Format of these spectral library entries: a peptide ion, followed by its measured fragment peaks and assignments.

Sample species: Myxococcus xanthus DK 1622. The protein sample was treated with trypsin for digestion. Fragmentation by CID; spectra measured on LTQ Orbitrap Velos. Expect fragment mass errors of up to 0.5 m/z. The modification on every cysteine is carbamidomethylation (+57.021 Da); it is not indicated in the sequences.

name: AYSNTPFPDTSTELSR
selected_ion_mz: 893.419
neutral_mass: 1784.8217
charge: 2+
mz_array: [375.32, 418.28, 436.24, 501.28, 502.41, 504.49, 519.28, 520.37, 526.51, 530.28, 537.33, 538.28, 605.59, 607.97, 616.31, 617.45, 625.52, 667.12, 676.45, 684.43, 692.44, 724.02, 725.02, 745.58, 746.44, 759.36, 763.43, 764.40, 765.72, 767.69, 781.42, 782.59, 783.59, 793.50, 815.36, 840.52, 841.37, 848.46, 849.54, 850.64, 858.52, 869.63, 874.59, 876.00, 877.66, 908.45, 971.64, 1005.57, 1006.56, 1042.66, 1045.41, 1112.59, 1152.66, 1153.65, 1171.78, 1242.75, 1249.07, 1249.70, 1250.69, 1251.51, 1333.61, 1350.73, 1351.72, 1393.76]
intensity_array: [2, 2, 3, 4, 3, 3, 11, 5, 2, 3, 14, 3, 3, 3, 5, 4, 6, 4, 5, 5, 4, 4, 3, 3, 4, 2, 19, 15, 3, 11, 7, 4, 2, 4, 2, 3, 3, 2, 2, 2, 3, 3, 5, 29, 3, 2, 5, 47, 20, 2, 3, 3, 7, 2, 4, 2, 2, 100, 45, 3, 2, 4, 3, 2]
label: ["y3", "b4-H2O", "b4", null, null, "y4", "b5-H2O", null, null, null, "b5", "b5 M+1", null, null, "b6-H2O", null, null, null, null, null, "y6", null, null, null, null, null, "b7-H2O", null, null, "y14-H2O²⁺", "b7", "b7 M+1", null, "y7", null, null, null, null, null, null, null, null, null, null, null, "y8", null, "y9", "y9 M+1", null, null, null, "y10", null, null, null, null, "y11", "y11 M+1", null, null, "y12", "y12 M+1", "b13-H2O"]
Reliability: high

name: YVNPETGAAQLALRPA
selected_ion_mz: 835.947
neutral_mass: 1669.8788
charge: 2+
mz_array: [263.29, 288.16, 341.21, 342.11, 343.30, 377.11, 403.44, 456.25, 527.37, 528.40, 603.40, 611.95, 613.35, 614.44, 618.35, 621.49, 631.25, 632.30, 640.42, 641.39, 647.95, 649.52, 654.83, 670.35, 671.54, 686.41, 687.29, 704.77, 734.49, 743.09, 746.42, 768.48, 769.62, 789.40, 791.42, 792.34, 799.40, 800.37, 804.42, 814.37, 815.46, 817.54, 818.43, 819.58, 903.53, 910.69, 923.76, 953.61, 968.02, 1068.69, 1069.58, 1108.76, 1109.75, 1144.64, 1215.68, 1222.68, 1294.75, 1295.87, 1328.75, 1329.87, 1407.99, 1408.96, 1484.93, 1486.03]
intensity_array: [10, 32, 9, 12, 36, 20, 14, 18, 50, 9, 33, 48, 16, 12, 14, 33, 42, 17, 33, 9, 47, 10, 12, 9, 8, 9, 9, 41, 11, 93, 14, 24, 12, 9, 18, 19, 12, 15, 11, 13, 9, 47, 49, 17, 9, 14, 8, 9, 66, 20, 17, 8, 12, 27, 18, 19, 100, 30, 32, 14, 10, 10, 65, 40]
label: ["b2", null, null, null, "y3", "b3", null, "y4 or b4-H2O", "y5", "y5 M+1", "b5", null, null, null, null, null, null, null, "y6", "y6 M+1", "y13²⁺", null, null, null, null, "b6-H2O", "b6-NH3", null, null, "b14²⁺", null, "y7", "y7 M+1", null, null, null, null, null, null, "b8-H2O", null, null, null, null, "b9", "y9", null, null, null, "y11", "y11 M+1", null, null, "b11", "b12", null, "y13", "y13 M+1", "b13", "b13 M+1", null, null, "b14", "b14 M+1"]
Reliability: high

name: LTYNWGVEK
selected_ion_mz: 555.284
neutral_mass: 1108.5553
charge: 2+
mz_array: [187.06, 215.08, 229.24, 250.12, 276.24, 278.21, 327.36, 377.34, 413.24, 432.23, 439.37, 448.28, 455.36, 456.34, 459.18, 463.00, 464.27, 472.29, 482.29, 484.31, 489.81, 492.35, 496.24, 498.90, 507.08, 509.38, 511.18, 512.24, 515.31, 520.31, 524.44, 525.28, 526.34, 527.32, 528.34, 537.24, 538.22, 539.23, 546.37, 547.19, 586.29, 587.36, 597.38, 618.45, 648.25, 686.43, 699.40, 702.78, 732.43, 733.51, 734.40, 785.52, 814.41, 833.48, 834.41, 883.62, 895.49, 896.45, 897.36, 926.41, 927.43, 942.48, 943.92, 996.49]
intensity_array: [15, 23, 9, 13, 11, 14, 11, 29, 14, 15, 9, 17, 9, 9, 13, 9, 52, 14, 11, 22, 10, 10, 9, 12, 9, 8, 13, 10, 56, 11, 12, 12, 20, 15, 11, 34, 49, 16, 82, 99, 43, 9, 36, 14, 9, 10, 20, 20, 26, 10, 38, 11, 19, 22, 13, 11, 100, 56, 10, 9, 14, 12, 9, 17]
label: ["a2", "b2", null, null, "y2", null, null, null, null, "y4", null, "y7²⁺", null, null, null, null, null, null, null, null, null, "b4", null, "y8²⁺", null, null, null, null, null, null, null, null, null, null, null, null, null, null, "precursor-H2O²⁺", "precursor-NH3²⁺", null, null, null, "y5", null, null, null, null, "y6", "y6 M+1", null, null, null, null, null, null, "y7", "y7 M+1", null, null, null, null, null, "y8"]
Reliability: high

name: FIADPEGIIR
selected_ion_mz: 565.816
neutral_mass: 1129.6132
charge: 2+
mz_array: [233.11, 234.17, 244.20, 261.15, 262.38, 272.25, 288.39, 302.41, 332.15, 343.15, 356.15, 385.25, 389.23, 401.04, 404.48, 427.18, 428.23, 437.21, 447.27, 448.25, 455.19, 456.13, 458.53, 466.24, 473.23, 492.58, 500.22, 517.29, 518.40, 522.22, 527.51, 544.30, 545.38, 546.34, 547.47, 548.45, 556.74, 625.42, 631.53, 632.58, 637.79, 658.45, 659.70, 662.92, 664.66, 673.52, 684.48, 685.42, 724.39, 729.82, 742.82, 747.31, 760.63, 799.50, 800.54, 823.61, 843.47, 860.52, 870.52, 871.54, 872.45, 873.55, 918.62, 956.53]
intensity_array: [34, 3, 1, 25, 4, 3, 4, 1, 9, 4, 2, 2, 9, 2, 2, 7, 1, 1, 31, 7, 9, 2, 2, 1, 2, 2, 3, 2, 2, 1, 1, 2, 13, 2, 3, 4, 6, 2, 2, 2, 1, 9, 2, 1, 1, 2, 56, 14, 4, 2, 1, 5, 3, 19, 7, 2, 5, 9, 100, 39, 3, 3, 1, 1]
label: ["a2", null, null, "b2", null, null, "y2", null, "b3", null, null, null, null, null, null, null, null, null, "b4", "b4 M+1", null, null, null, null, null, null, null, null, null, null, null, null, null, null, null, null, null, null, null, null, null, null, null, null, null, null, "y6", "y6 M+1", null, null, null, null, null, "y7", "y7 M+1", null, "b8", null, "y8", "y8 M+1", null, null, null, null]
Reliability: high

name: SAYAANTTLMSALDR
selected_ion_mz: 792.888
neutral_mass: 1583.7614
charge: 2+
mz_array: [393.30, 403.31, 416.27, 421.24, 422.25, 520.47, 545.18, 561.27, 575.16, 591.28, 602.34, 612.37, 623.24, 625.29, 646.21, 656.41, 662.86, 663.67, 669.15, 673.37, 676.35, 677.39, 679.29, 686.57, 692.60, 704.29, 722.44, 744.30, 747.43, 748.33, 749.36, 762.49, 766.36, 771.67, 772.63, 774.87, 775.66, 776.53, 784.16, 805.48, 835.50, 861.43, 900.60, 906.58, 913.61, 930.70, 960.69, 974.53, 984.58, 993.50, 994.55, 1007.50, 1016.63, 1024.47, 1029.64, 1058.63, 1076.71, 1094.61, 1100.81, 1121.57, 1170.80, 1181.64, 1182.81, 1204.05]
intensity_array: [18, 15, 18, 23, 15, 17, 51, 53, 19, 40, 81, 27, 31, 18, 20, 21, 69, 15, 15, 32, 29, 15, 26, 15, 33, 17, 35, 42, 17, 18, 22, 18, 15, 31, 15, 57, 100, 30, 15, 16, 16, 16, 15, 16, 20, 53, 19, 20, 35, 54, 20, 27, 19, 17, 22, 26, 16, 16, 15, 15, 15, 25, 15, 16]
label: ["b4", "y3", null, null, null, null, null, "y5", null, null, null, null, null, null, null, null, null, null, null, null, null, null, "b7", null, "y6", null, null, null, null, null, "y14²⁺", null, null, null, null, null, null, null, "precursor-H2O²⁺", "y7", null, null, null, "y8", null, null, null, null, null, null, null, "y9", null, "b10", null, null, null, null, null, "y10", null, null, null, null]
Reliability: high

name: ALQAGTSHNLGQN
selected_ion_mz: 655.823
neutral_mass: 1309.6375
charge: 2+
mz_array: [301.19, 341.20, 384.34, 410.28, 412.17, 497.30, 509.19, 510.19, 519.07, 524.42, 530.52, 540.32, 541.19, 542.13, 545.68, 555.01, 563.71, 566.22, 569.56, 574.23, 575.51, 581.36, 582.17, 583.23, 584.40, 589.99, 591.30, 592.24, 595.34, 596.27, 608.22, 610.08, 611.24, 612.16, 619.45, 620.39, 621.31, 624.31, 625.21, 626.44, 627.28, 628.47, 629.26, 633.17, 634.01, 636.27, 637.28, 638.26, 639.17, 645.68, 646.36, 647.40, 769.30, 792.27, 793.39, 867.98, 927.43, 981.50, 993.59, 994.45, 998.59, 1050.57, 1059.64, 1178.81]
intensity_array: [7, 14, 7, 33, 8, 8, 12, 9, 9, 12, 17, 30, 9, 12, 10, 18, 11, 7, 7, 9, 14, 17, 7, 8, 9, 50, 9, 10, 19, 8, 7, 9, 27, 19, 7, 14, 9, 17, 16, 14, 7, 9, 7, 16, 15, 7, 48, 100, 38, 11, 37, 35, 10, 13, 7, 9, 10, 7, 30, 15, 12, 12, 10, 7]
label: ["y3-NH3", null, "b4", null, null, "b10²⁺", null, null, null, "b6-H2O", null, null, null, "b6", null, null, "y11²⁺", null, null, null, null, null, null, null, null, "b12²⁺", null, null, null, null, null, null, null, null, null, "y12²⁺", null, null, null, null, null, null, null, null, null, null, null, null, null, null, "precursor-H2O²⁺", null, "y7", null, null, null, "y9", "y10-NH3", "b10", "b10 M+1", "y10", "b11", null, "b12"]
Reliability: high